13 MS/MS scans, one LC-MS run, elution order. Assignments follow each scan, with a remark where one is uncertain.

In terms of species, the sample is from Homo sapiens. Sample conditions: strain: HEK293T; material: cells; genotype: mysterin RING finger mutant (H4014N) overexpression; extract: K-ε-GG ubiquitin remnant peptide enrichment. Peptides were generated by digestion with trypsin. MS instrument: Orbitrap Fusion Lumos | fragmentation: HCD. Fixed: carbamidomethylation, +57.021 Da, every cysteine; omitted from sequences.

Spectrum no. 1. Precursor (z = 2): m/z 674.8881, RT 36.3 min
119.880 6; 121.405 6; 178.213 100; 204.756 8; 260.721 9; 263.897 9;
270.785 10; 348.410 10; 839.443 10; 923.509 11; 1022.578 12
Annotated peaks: 1022.58 [y8]; 923.51 [y7]
Sequence: NVLVK[GG]SPNHVK (confidence 0.55); NVLVKSPNHVK[GG] (confidence 0.05)
Positional isomers that this scan does not fully resolve.
Observed mass: 1347.762 Da

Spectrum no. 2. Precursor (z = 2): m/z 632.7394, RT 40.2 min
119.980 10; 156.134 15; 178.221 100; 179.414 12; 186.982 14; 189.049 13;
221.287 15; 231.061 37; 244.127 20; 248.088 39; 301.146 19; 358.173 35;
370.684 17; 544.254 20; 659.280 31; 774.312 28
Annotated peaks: 248.09 [y2]; 231.06 [y2-NH3]; 358.17 [b2]; 659.28 [b4]; 774.31 [b5]; 544.25 [b3]
Sequence: K[GG]DWDDDQND (confidence 0.99)
Chemical formula: C50H69N15O24
Matched intensity: 45%
Cleavages seen: 5 of 8
Protein match: T-complex protein 1 subunit theta (CCT8, P50990)
Residues: 540-548
Species: Homo sapiens
Observed mass: 1263.464 Da

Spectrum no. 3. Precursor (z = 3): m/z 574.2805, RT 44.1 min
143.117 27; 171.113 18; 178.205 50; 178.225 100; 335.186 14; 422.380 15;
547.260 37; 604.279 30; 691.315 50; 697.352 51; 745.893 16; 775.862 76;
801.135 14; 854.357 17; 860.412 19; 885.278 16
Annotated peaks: 775.86 [y15^2+]; 697.35 [int(PK[GG]EDI)]; 691.32 [y9]; 547.26 [y7]; 604.28 [y8]; 143.12 [a2]; 860.41 [int(PK[GG]EDIY)]; 171.11 [b2]
Sequence: AVPK[GG]EDIYSGGGGGGSR (confidence 0.90)
Chemical formula: C71H113N23O27
Matched intensity: 56%
Cleavages seen: 4 of 16
Protein match: Heterogeneous nuclear ribonucleoprotein A0 (HNRNPA0, Q13151)
Residues: 173-189
Species: Homo sapiens
Observed mass: 1719.820 Da

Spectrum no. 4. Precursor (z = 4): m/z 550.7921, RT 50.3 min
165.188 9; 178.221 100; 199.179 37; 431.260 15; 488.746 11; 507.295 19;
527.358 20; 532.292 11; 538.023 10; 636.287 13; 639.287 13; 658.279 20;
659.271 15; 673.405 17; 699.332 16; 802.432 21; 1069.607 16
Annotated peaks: 802.43 [y6]; 673.41 [y5]; 699.33 [b6-H2O]; 1069.61 [y9]; 431.26 [y4]
Sequence: KKDDETVDSLGPLEK[GG]GQVK (confidence 0.60)
Observed mass: 2199.139 Da

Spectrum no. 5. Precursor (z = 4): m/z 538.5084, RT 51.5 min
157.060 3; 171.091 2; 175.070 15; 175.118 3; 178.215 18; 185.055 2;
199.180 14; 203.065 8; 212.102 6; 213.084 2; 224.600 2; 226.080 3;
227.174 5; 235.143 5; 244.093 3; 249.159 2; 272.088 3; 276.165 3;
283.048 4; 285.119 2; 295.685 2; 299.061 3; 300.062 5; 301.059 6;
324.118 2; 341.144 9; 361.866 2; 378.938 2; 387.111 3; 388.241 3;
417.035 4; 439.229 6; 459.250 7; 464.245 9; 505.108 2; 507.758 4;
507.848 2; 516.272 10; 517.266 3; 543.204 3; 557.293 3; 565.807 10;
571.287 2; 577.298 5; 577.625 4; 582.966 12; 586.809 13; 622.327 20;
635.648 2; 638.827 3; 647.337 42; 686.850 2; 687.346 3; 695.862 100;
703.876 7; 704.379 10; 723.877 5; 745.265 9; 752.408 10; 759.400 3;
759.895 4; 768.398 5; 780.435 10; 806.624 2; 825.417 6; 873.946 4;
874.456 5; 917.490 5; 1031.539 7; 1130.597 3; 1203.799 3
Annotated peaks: 647.34 [y9^2+]; 175.07 [a2]; 582.97 [y13^3+]; 780.44 [y5]; 704.38 [y10^2+ 13C]; 565.81 [y8^2+]; 516.27 [y7^2+]; 745.27 [b7]; 341.14 [int(PNE)]; 203.07 [b2]; 703.88 [y10^2+]; 459.25 [y6^2+]; 1031.54 [y7]; 825.42 [y12^2+]; 439.23 [y3]; 768.40 [y11^2+]; 874.46 [y13^2+ 13C]; 917.49 [y6]; 873.95 [y13^2+]; 759.90 [y11-NH3^2+]; 507.76 [y7-NH3^2+]; 387.11 [b4-H2O]; 272.09 [b3-H2O]; 638.83 [y9-NH3^2+]; 1130.60 [y8]; 557.29 [y8-NH3^2+]; 759.40 [y11-H2O^2+]; 175.12 [y1]; 276.17 [y2]; 185.06 [b2-H2O]
Sequence: DSSDPNELYVNHK[GG]VYTR (confidence 0.99)
Chemical formula: C92H139N27O33
Matched intensity: 43%
Cleavages seen: 13 of 16
Protein match: DNA-directed RNA polymerases I and III subunit RPAC1 (POLR1C, O15160)
Residues: 155-171
Species: Homo sapiens
Observed mass: 2150.004 Da

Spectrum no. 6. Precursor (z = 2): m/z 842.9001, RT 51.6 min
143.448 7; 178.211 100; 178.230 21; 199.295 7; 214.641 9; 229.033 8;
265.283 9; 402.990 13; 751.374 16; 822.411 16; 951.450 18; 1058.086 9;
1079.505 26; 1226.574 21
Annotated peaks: 1079.51 [y9]; 1226.57 [y10]; 951.45 [y8]; 751.37 [y6]; 822.41 [y7]
Sequence: SEK[GG]FQEAGELYNR (confidence 0.90)
Chemical formula: C72H109N21O26
Matched intensity: 35%
Cleavages seen: 5 of 12
Protein match: Protein RRP5 homolog (PDCD11, Q14690)
Residues: 1704-1716
Species: Homo sapiens
Observed mass: 1683.786 Da

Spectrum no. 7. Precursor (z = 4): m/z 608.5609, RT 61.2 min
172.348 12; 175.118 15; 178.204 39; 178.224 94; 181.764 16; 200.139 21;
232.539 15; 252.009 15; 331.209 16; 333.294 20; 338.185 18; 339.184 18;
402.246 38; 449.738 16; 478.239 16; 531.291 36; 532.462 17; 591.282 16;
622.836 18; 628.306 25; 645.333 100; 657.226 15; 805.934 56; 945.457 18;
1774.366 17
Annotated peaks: 645.33 [y6]; 402.25 [y4]; 531.29 [y5]; 628.31 [y6-NH3]; 200.14 [b2]; 331.21 [y3]; 175.12 [y1]
Sequence: AKPDFK[GG]ELTVSNNDINEAGVR (confidence 0.80); AK[GG]PDFKELTVSNNDINEAGVR (confidence 0.05)
Positional isomers that this scan does not fully resolve.
Protein match: Ribonuclease inhibitor (RNH1, P13489)
Residues: 168-188
Species: Homo sapiens
Observed mass: 2430.214 Da

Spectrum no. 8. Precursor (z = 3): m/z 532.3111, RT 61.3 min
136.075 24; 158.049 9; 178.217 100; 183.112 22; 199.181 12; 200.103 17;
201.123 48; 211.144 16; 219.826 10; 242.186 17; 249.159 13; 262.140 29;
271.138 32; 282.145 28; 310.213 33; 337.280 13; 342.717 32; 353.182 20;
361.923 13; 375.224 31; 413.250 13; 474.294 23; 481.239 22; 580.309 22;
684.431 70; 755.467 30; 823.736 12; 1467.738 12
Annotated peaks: 684.43 [y6]; 201.12 [a2]; 310.21 [int(PLV)]; 271.14 [int(AAQ)]; 342.72 [y6^2+]; 375.22 [y3]; 755.47 [y7]; 262.14 [y2]; 282.15 [b3-H2O]; 474.29 [y4]; 580.31 [b6-H2O]; 481.24 [b5-H2O]; 353.18 [b4-H2O]; 200.10 [int(AQ)]; 242.19 [int(LK)]; 211.14 [int(PL)]; 413.25 [int(VK[GG]A)]
Sequence: EVAAQVK[GG]APLVLKD (confidence 0.90)
Chemical formula: C71H123N19O22
Matched intensity: 67%
Cleavages seen: 5 of 13
Protein match: Parkinson disease protein 7 (PARK7, Q99497)
Residues: 176-189
Species: Homo sapiens
Observed mass: 1593.911 Da

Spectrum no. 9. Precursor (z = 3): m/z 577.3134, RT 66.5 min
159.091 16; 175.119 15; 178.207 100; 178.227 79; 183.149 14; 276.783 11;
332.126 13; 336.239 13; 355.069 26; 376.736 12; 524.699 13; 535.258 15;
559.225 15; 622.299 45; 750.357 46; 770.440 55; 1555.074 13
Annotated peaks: 770.44 [b6]; 750.36 [y6]; 622.30 [y5]; 175.12 [y1]
Sequence: VK[GG]SIDLPIQSSLCR (confidence 0.90)
Chemical formula: C73H128N22O24S
Matched intensity: 32%
Cleavages seen: 4 of 13
Protein match: Heat shock 70 kDa protein 4L (HSPA4L, O95757)
Residues: 577-590
Species: Homo sapiens
Observed mass: 1728.918 Da

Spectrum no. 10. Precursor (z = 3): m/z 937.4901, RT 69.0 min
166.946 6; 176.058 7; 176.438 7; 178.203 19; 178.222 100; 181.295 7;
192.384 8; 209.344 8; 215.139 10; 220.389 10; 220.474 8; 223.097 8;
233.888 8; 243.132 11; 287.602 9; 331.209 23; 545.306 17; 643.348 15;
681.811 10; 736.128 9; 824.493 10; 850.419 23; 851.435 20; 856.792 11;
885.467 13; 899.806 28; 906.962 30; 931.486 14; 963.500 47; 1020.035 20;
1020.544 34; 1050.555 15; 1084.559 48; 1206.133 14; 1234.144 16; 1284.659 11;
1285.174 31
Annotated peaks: 1084.56 [b19^2+]; 963.50 [b17^2+]; 1020.54 [b18^2+ 13C]; 1020.04 [b18^2+]; 643.35 [y5]; 931.49 [p-H2O^3+]; 885.47 [y7]; 1284.66 [y22^2+]; 243.13 [b2]; 215.14 [a2]
Sequence: LEELEWKLAEVGAIQTDLEENPRK (confidence 0.60)
Observed mass: 2809.448 Da

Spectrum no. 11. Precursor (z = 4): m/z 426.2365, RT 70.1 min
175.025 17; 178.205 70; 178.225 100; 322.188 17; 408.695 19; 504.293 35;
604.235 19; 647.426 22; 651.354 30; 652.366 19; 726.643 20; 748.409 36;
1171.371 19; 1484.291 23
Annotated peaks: 748.41 [y5]; 504.29 [y3]; 651.35 [y4]; 647.43 [b6]; 322.19 [b3]
Sequence: LAHLVLFCPFSK[GG]R (confidence 0.90)
Chemical formula: C79H124N22O18S
Matched intensity: 31%
Cleavages seen: 5 of 12
Protein match: Divergent protein kinase domain 1B (DIPK1B, Q5VUD6)
Residues: 7-19
Species: Homo sapiens
Observed mass: 1700.917 Da

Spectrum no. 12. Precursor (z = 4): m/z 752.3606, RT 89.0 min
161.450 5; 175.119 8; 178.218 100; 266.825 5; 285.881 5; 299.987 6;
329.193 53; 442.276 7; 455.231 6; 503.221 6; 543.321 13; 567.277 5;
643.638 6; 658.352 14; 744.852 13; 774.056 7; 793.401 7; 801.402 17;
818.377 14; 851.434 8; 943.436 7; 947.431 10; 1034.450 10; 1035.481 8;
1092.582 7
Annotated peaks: 329.19 [y3]; 801.40 [b12^2+]; 818.38 [y7]; 658.35 [y6]; 744.85 [b11^2+]; 543.32 [y5]; 947.43 [y8]; 1034.45 [y9]; 175.12 [y1]; 442.28 [y4]
Sequence: DHMK[GG]IAQQFFQLVGGSASECDTIPGR (confidence 0.90)
Chemical formula: C128H200N38O42S2
Matched intensity: 45%
Cleavages seen: 10 of 25
Protein match: Intraflagellar transport protein 56 (IFT56, A0AVF1)
Residues: 337-362
Species: Homo sapiens
Observed mass: 3005.413 Da

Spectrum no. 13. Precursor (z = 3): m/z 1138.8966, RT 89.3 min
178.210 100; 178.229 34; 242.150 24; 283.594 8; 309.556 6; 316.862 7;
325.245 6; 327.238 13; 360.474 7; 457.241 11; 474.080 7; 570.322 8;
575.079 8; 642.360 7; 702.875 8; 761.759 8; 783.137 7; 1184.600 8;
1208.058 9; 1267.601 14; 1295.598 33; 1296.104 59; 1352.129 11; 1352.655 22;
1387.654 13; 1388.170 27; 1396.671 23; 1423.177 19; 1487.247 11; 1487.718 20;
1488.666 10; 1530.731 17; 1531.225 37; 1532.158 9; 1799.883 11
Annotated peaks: 1296.10 [y23^2+ 13C]; 1531.23 [y29^2+ 13C]; 1295.60 [y23^2+]; 242.15 [b3]; 1396.67 [y11]; 1423.18 [y26^2+]; 1530.73 [y29^2+]; 1387.65 [y25^2+]; 1352.13 [y24^2+]; 1799.88 [y15]; 1184.60 [y9]; 570.32 [b7]
Sequence: LGALSGAAALGFASYGAHGAQFPDAYGK[GG]ELFDK (confidence 0.75); LGALSGAAALGFASYGAHGAQFPDAYGKELFDK[GG] (confidence 0.15)
Positional isomers that this scan does not fully resolve.
Protein match: Transmembrane protein 256 (TMEM256, Q8N2U0)
Residues: 11-43
Species: Homo sapiens
Observed mass: 3413.668 Da